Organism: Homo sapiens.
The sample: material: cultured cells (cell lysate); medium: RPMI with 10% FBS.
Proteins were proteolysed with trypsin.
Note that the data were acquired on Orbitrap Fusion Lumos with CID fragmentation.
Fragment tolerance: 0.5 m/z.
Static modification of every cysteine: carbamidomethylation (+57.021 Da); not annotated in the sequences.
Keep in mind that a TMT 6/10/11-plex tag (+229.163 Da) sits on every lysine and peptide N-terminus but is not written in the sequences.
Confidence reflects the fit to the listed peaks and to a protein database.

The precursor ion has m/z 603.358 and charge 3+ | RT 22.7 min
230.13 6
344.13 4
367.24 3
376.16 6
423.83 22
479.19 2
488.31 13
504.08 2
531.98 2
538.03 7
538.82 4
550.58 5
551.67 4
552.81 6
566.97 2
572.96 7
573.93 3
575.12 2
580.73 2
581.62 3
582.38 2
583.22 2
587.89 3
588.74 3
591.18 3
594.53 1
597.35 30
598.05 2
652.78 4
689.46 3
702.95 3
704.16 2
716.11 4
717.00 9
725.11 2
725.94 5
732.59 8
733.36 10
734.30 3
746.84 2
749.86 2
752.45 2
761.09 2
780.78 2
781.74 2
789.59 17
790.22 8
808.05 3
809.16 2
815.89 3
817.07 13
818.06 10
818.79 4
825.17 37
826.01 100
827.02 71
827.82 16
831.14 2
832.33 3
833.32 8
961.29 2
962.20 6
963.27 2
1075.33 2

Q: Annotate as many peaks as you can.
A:
m/z 376.16: y1+
m/z 733.36: y2+
m/z 367.24: y2++
m/z 423.83: y3++
m/z 488.31: y4++
m/z 552.81: y5++
m/z 652.78: y7++
m/z 732.59: y8++
m/z 344.13: b1+
m/z 591.18: b3+
m/z 833.32: b5+
m/z 962.20: b6+
m/z 717.00: b8++
m/z 597.35: precursor-H2O+++
m/z 734.30: y2+ M+1
m/z 963.27: b6+ M+1

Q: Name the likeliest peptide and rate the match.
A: NCSIEEIKK (confidence 0.99)

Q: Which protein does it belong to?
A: Caspase activity and apoptosis inhibitor 1 (CAAP1, Q9H8G2), residues 169 to 177.